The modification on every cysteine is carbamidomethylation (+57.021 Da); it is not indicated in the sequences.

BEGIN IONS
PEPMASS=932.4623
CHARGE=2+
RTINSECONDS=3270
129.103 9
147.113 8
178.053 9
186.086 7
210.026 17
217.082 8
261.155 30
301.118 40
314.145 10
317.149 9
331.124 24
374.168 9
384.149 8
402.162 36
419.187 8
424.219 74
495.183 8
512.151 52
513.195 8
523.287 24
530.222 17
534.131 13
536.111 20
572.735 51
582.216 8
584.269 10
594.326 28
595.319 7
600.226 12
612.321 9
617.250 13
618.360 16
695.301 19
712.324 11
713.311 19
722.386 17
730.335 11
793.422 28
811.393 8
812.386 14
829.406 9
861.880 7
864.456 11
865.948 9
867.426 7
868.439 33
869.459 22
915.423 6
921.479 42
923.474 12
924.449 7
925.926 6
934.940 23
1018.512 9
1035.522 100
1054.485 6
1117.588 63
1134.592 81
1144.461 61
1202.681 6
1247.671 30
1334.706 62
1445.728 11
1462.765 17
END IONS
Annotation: 147.113 -> y1, 261.155 -> y2, 424.219 -> y3, 523.287 -> y4, 594.326 -> y5, 722.386 -> y6, 793.422 -> y7, 864.456 -> y8, 921.479 -> y9, 1035.522 -> y10, 1134.592 -> y11, 1247.671 -> y12, 1334.706 -> y13, 1462.765 -> y14, 217.082 -> b2, 331.124 -> b3, 402.162 -> b4, 530.222 -> b5, 617.250 -> b6, 730.335 -> b7, 829.406 -> b8, 129.103 -> y1-H2O, 1445.728 -> y14-NH3, 384.149 -> b4-H2O, 513.195 -> b5-NH3, 600.226 -> b6-NH3, 712.324 -> b7-H2O, 713.311 -> b7-NH3, 811.393 -> b8-H2O, 812.386 -> b8-NH3, 1054.485 -> b11-NH3, 374.168 -> a4, 186.086 -> NA internal, 314.145 -> NAQ internal
Candidate peptides:
* TDNAQSLVNGAAQAVYNK, 99%
Calculated mass: 1862.9123 Da
Error: -1.2 ppm
Bonds covered: 16 of 17
Organism: Synechocystis sp.
Order taken from the database: T1-D2

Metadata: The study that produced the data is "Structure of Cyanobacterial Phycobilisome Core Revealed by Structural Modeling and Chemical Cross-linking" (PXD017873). The sample was sourced from Synechocystis sp. PCC 6803 substr. GT-S. Recorded for this sample: treatment: BS3 chemical cross-linking. Digestion protease: trypsin. The data come from Q Exactive HF.